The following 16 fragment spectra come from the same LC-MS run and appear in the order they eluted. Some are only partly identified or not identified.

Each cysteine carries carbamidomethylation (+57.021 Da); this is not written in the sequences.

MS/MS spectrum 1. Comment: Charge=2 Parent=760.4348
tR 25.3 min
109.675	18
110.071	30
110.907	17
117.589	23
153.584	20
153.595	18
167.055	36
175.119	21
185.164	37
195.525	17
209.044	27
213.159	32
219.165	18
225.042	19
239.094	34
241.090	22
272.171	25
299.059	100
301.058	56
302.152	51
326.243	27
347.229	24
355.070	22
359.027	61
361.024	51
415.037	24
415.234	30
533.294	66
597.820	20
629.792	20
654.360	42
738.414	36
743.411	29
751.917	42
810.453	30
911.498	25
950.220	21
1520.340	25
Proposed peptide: VIIEHTGQTLRPR
Confidence: 0.90
Alternatives: n/a
Modified residues: none | Chemical formula: C66H114N22O19
Peaks accounted for:
175.119,y1
272.171,y2
533.294,y9^2+
597.820,y10^2+
654.360,y11^2+
213.159,b2
326.243,b3
810.453,y7-NH3
911.498,y8-NH3
185.164,a2
751.917,precursor-NH3^2+
110.071,Imm-H

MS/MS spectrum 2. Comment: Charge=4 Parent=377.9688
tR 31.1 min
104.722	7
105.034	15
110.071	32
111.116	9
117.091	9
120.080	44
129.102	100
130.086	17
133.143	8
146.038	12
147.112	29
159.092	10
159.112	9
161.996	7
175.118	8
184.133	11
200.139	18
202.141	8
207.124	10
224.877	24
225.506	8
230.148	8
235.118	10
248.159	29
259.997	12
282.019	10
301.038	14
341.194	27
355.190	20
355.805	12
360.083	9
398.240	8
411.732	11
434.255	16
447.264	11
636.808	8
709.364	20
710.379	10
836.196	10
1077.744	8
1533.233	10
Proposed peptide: AKFQPHLVGPSVTK
Confidence: 0.90
Alternatives: n/a
Modified residues: none | Chemical formula: C70H113N19O18
Peaks accounted for:
147.112,y1
248.159,y2
434.255,y4
200.139,b2
709.364,b6
355.190,b6^2+
411.732,b7^2+
129.102,y1-H2O
130.086,y1-NH3
230.148,y2-H2O
110.071,Imm-H
120.080,Imm-F

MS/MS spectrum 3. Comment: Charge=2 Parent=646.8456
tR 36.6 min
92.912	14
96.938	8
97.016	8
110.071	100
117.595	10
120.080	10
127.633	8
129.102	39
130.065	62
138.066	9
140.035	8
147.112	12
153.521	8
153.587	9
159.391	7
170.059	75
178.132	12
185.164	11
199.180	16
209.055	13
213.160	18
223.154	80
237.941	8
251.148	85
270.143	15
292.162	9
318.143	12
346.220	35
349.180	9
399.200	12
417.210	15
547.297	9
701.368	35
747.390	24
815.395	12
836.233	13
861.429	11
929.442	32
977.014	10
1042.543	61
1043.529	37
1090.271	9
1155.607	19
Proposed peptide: HLLNNPGLMQR
Confidence: 0.90
Alternatives: n/a
Modified residues: none | Chemical formula: C55H93N19O15S
Peaks accounted for:
547.297,y4
701.368,y6
1042.543,y9
251.148,b2
346.220,b3-H2O
223.154,a2
110.071,Imm-H

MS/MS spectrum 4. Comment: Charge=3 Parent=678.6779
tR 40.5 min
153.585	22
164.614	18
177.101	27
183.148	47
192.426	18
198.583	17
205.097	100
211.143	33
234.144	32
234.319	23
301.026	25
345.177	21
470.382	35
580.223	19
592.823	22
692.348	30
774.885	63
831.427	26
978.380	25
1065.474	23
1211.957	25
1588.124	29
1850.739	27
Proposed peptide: FGAPLTFQTGGHKETVESK
Confidence: 0.90
Alternatives: n/a
Modified residues: none | Chemical formula: C91H140N24O29
Peaks accounted for:
234.144,y2
692.348,y6
774.885,y14^2+
831.427,y15^2+
205.097,b2
345.177,y3-H2O
177.101,a2
183.148,internal PL-CO
211.143,internal PL

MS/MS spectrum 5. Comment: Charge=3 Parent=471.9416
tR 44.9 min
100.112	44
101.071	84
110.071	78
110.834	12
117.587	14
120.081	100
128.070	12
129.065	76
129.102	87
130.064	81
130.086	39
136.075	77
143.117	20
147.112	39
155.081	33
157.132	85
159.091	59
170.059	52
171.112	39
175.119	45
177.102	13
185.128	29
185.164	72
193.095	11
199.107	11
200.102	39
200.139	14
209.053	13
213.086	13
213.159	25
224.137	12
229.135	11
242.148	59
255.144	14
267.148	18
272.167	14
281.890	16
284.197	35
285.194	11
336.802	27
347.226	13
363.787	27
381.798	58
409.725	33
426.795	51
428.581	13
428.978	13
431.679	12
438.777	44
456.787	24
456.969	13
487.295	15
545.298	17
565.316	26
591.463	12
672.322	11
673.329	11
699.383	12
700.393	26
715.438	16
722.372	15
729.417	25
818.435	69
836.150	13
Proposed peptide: GAAIVALPMKDTVK
Confidence: 0.90
Alternatives: n/a
Modified residues: none | Chemical formula: C63H112N16O18S
Peaks accounted for:
147.112,y1
347.226,y3
818.435,y7
409.725,y7^2+
129.065,b2
200.102,b3
129.102,y1-H2O
130.086,y1-NH3
101.071,a2

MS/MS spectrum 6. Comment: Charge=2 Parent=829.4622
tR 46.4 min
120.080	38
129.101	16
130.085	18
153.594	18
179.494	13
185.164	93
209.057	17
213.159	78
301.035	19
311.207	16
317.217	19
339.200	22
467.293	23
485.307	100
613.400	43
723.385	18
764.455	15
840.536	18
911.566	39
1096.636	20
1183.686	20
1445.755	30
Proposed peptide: VLFDSGQAQVKPAGLK
Confidence: 0.99
Alternatives: n/a
Modified residues: none | Chemical formula: C75H124N20O22
Peaks accounted for:
317.217,y3
485.307,y5
613.400,y6
840.536,y8
911.566,y9
1096.636,y11
1183.686,y12
1445.755,y14
723.385,y14^2+
213.159,b2
129.101,y1-H2O
130.085,y1-NH3
185.164,a2
339.200,internal PAGL
120.080,Imm-F

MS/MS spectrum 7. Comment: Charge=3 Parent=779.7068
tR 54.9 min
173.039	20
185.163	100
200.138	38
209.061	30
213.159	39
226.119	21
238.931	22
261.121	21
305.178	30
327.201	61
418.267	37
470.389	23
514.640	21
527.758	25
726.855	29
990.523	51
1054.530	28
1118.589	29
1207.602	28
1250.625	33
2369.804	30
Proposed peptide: IVNISSDGTHMGAPGM[Oxidation]TAYLGTK
Confidence: 0.60
Alternatives: n/a
Peaks accounted for:
305.178,y3
418.267,y4
1054.530,y10
527.758,y10^2+
213.159,b2
327.201,b3
990.523,y10-CH4SO
185.163,a2
226.119,internal GAP

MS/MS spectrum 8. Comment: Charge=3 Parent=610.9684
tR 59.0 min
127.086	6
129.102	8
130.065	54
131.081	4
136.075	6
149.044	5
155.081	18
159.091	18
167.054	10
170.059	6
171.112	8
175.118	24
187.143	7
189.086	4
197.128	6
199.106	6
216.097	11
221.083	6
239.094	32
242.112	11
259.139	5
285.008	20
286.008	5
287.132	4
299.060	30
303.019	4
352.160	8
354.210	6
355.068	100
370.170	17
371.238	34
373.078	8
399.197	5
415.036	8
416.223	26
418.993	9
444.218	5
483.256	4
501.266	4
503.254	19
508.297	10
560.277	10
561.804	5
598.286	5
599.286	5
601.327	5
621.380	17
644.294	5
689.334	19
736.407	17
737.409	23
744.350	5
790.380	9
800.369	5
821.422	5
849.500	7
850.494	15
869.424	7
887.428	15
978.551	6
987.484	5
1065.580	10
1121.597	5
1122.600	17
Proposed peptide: LTTNAAGDLSPTWSPSGR
Confidence: 0.90
Alternatives: n/a
Modified residues: none | Chemical formula: C78H123N23O28
Peaks accounted for:
175.118,y1
416.223,y4
503.254,y5
689.334,y6
790.380,y7
887.428,y8
444.218,y8^2+
501.266,b5
744.350,b8
399.197,y4-NH3
869.424,y8-H2O
800.369,y16-NH3^2+
197.128,b2-H2O
483.256,b5-H2O
187.143,a2
242.112,internal PSG
287.132,internal TNA
159.091,Imm-W

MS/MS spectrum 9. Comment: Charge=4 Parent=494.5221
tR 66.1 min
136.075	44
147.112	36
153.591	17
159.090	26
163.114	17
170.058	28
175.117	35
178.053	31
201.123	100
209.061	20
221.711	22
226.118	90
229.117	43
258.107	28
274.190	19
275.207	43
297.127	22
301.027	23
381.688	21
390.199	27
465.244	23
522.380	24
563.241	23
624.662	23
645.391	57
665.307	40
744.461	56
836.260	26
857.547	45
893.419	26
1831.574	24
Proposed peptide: VEWGHAVNPQLVADALKK
Confidence: 0.90
Alternatives: n/a
Modified residues: none | Chemical formula: C90H143N25O25
Peaks accounted for:
147.112,y1
275.207,y2
645.391,y6
744.461,y7
857.547,y8
229.117,b2
390.199,b7^2+
893.419,b8
201.123,a2
226.118,internal PQ
258.107,internal ADA
159.090,Imm-W

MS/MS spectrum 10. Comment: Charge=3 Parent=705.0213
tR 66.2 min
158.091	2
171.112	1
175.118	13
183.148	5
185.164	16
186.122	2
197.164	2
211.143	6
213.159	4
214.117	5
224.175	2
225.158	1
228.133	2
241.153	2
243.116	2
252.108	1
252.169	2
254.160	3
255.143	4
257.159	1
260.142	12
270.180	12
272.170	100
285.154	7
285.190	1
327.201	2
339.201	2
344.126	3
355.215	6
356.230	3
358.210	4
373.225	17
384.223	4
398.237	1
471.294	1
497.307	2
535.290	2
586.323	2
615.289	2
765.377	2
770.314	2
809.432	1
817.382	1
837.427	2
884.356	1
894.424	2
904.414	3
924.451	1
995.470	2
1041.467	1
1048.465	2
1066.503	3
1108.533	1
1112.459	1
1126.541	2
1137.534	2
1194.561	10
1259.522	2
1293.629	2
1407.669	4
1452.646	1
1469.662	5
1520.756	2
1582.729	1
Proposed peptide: MKLPIFLDNHSTTPMDPR
Confidence: 0.90
Alternatives: n/a
Modified residues: none | Chemical formula: C93H149N25O27S2
Peaks accounted for:
175.118,y1
272.170,y2
615.289,y5
817.382,y7
904.414,y8
1041.467,y9
260.142,b2
373.225,b3
158.091,y1-NH3
254.160,y2-H2O
255.143,y2-NH3
243.116,b2-NH3
355.215,b3-H2O
183.148,internal LP-CO
211.143,internal LP
252.108,internal NH
344.126,internal PMD
358.210,internal PIF
471.294,internal LPIF
586.323,internal PIFLD

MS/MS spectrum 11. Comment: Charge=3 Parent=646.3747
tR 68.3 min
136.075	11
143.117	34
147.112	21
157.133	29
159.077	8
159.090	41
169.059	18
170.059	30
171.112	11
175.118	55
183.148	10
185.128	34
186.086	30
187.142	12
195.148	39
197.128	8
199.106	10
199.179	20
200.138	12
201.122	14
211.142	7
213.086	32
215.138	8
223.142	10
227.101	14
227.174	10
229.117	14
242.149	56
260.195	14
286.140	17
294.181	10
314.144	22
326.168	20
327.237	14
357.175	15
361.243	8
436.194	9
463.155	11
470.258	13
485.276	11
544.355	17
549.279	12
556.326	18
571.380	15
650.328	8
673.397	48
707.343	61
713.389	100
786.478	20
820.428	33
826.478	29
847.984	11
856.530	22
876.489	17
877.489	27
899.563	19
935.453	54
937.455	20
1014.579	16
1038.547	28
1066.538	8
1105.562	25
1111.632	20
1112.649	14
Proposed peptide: IRTNIDIPDLIEIQKR
Confidence: 0.98
Alternatives: n/a
Modified residues: none | Chemical formula: C85H149N25O26
Peaks accounted for:
175.118,y1
544.355,y4
673.397,y5
786.478,y6
899.563,y7
1014.579,y8
1111.632,y9
556.326,y9^2+
485.276,b4
713.389,b6
826.478,b7
1038.547,b9
326.168,internal DIP

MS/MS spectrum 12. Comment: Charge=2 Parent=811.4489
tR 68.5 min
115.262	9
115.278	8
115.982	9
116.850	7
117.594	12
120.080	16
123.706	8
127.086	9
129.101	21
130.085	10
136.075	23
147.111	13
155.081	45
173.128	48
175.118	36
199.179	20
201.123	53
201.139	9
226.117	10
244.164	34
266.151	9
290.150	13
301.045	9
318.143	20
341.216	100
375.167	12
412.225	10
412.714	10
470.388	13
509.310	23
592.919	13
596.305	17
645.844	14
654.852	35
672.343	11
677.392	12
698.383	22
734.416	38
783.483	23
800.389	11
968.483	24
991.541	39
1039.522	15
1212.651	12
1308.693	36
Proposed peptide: SLIPGYGSLGPAPAPPK
Confidence: 0.99
Alternatives: n/a
Modified residues: none | Chemical formula: C76H120N18O21
Peaks accounted for:
147.111,y1
244.164,y2
341.216,y3
509.310,y5
677.392,y7
734.416,y8
991.541,y11
1308.693,y14
654.852,y14^2+
201.123,b2
129.101,y1-H2O
130.085,y1-NH3
645.844,y14-H2O^2+
173.128,a2
127.086,internal PG-CO
155.081,internal PG
226.117,internal GPA
266.151,internal PAP
318.143,internal PGY
375.167,internal PGYG
136.075,Imm-Y

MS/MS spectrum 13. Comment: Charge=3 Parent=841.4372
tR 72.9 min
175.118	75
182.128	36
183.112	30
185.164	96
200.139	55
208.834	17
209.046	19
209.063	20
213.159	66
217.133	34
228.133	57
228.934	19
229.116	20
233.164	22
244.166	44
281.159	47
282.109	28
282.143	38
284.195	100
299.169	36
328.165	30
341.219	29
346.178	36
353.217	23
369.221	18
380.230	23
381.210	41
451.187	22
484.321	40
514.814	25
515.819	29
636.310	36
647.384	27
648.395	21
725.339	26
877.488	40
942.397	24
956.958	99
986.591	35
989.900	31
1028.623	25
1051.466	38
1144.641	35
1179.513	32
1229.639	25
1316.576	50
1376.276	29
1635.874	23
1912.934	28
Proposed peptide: QVAVLVPTTLLAHQHYDNFAER
Confidence: 0.90
Alternatives: n/a
Modified residues: none | Chemical formula: C114H176N32O33
Peaks accounted for:
175.118,y1
636.310,y5
1051.466,y8
1179.513,y9
1316.576,y10
1912.934,y16
956.958,y16^2+
228.133,b2
299.169,b3
281.159,b3-H2O
282.143,b3-NH3
380.230,b4-H2O
381.210,b4-NH3
877.488,b16-H2O^2+
200.139,a2
284.195,internal AVL

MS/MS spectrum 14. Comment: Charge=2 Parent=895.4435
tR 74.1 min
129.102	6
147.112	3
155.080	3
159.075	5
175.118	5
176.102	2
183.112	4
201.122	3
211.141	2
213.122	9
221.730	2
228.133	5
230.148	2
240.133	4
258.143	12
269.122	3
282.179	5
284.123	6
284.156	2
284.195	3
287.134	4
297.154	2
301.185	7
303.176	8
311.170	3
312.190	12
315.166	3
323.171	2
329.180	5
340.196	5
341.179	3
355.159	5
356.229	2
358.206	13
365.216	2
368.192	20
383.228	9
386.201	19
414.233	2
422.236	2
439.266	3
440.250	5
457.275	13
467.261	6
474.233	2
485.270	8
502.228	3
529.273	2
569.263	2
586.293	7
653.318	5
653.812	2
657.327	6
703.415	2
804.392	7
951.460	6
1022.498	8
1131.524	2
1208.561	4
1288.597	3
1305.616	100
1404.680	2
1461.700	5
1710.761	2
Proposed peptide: TGVAGVPGEAFFAGPEGAR
Confidence: 0.99
Alternatives: n/a
Modified residues: none | Chemical formula: C80H120N22O25
Peaks accounted for:
175.118,y1
303.176,y3
529.273,y5
586.293,y6
657.327,y7
804.392,y8
951.460,y9
1022.498,y10
1208.561,y12
1305.616,y13
1404.680,y14
1461.700,y15
159.075,b2
258.143,b3
329.180,b4
386.201,b5
485.270,b6
569.263,y6-NH3
1288.597,y13-NH3
240.133,b3-H2O
311.170,b4-H2O
368.192,b5-H2O
467.261,b6-H2O
230.148,a3
301.185,a4
358.206,a5
457.275,a6
155.080,internal PG
228.133,internal GVA
284.123,internal PGE
355.159,internal PGEA
502.228,internal PGEAF

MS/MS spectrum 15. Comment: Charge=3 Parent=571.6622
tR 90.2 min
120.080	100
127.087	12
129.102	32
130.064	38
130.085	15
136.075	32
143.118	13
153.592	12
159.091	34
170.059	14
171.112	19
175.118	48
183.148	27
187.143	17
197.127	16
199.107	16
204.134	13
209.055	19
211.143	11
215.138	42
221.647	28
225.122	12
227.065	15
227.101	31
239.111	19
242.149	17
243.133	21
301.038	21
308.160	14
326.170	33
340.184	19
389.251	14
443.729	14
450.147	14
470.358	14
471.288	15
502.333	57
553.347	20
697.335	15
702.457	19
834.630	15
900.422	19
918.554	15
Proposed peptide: ELTLPELSQTVILTR
Confidence: 0.90
Alternatives: n/a
Modified residues: none | Chemical formula: C76H133N19O25
Peaks accounted for:
175.118,y1
389.251,y3
502.333,y4
702.457,y6
243.133,b2
225.122,b2-H2O
326.170,b3-H2O
215.138,a2
340.184,internal LPE

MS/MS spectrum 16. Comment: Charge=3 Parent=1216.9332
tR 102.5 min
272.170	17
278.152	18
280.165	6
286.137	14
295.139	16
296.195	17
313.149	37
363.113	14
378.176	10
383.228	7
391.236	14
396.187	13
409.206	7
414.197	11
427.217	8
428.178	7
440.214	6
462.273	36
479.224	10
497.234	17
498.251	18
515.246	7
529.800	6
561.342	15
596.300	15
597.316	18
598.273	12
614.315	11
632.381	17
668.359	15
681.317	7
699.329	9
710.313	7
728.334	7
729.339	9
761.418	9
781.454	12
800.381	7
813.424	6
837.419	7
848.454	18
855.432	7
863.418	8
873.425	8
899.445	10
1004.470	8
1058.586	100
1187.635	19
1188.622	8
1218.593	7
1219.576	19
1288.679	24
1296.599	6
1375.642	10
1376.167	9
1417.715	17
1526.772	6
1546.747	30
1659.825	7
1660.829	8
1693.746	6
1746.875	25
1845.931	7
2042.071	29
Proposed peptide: GLDPNTTTVMACMSKPVVSIEETEPLSEAVALMK
Confidence: 0.99
Alternatives: n/a
Modified residues: only the fixed ones | Chemical formula: C155H262N38O54S4
Peaks accounted for:
278.152,y2
391.236,y3
462.273,y4
561.342,y5
632.381,y6
761.418,y7
848.454,y8
1058.586,y10
529.800,y10^2+
1187.635,y11
1288.679,y12
1417.715,y13
1546.747,y14
1659.825,y15
1746.875,y16
1845.931,y17
2042.071,y19
286.137,b3
497.234,b5
598.273,b6
699.329,b7
800.381,b8
899.445,b9
479.224,b5-H2O
681.317,b7-H2O
295.139,internal PNT-H2O
296.195,internal PVV
313.149,internal PNT
363.113,internal MAC
383.228,internal PVVS
414.197,internal PNTT
427.217,internal EPLS
428.178,internal DPNT
440.214,internal LDPN
498.251,internal PLSEA
515.246,internal PNTTT
614.315,internal PNTTTV
1660.829,y15 iso1

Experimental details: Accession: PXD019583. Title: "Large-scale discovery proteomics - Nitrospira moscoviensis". organism=Nitrospira moscoviensis. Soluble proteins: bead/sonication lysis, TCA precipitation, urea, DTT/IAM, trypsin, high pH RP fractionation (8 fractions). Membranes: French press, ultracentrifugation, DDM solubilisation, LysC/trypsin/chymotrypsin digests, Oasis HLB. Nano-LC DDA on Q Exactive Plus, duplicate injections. Recorded for this sample: run type: fraction series; strain: M-1; genome: NZ_CP011801.1; material: cells; medium: NOB mineral salts medium with nitrite; setting: membrane bioreactor, steady state; extract: soluble protein fraction, high pH reversed-phase fractionated; fraction: high pH fraction 6. The sample was digested using trypsin.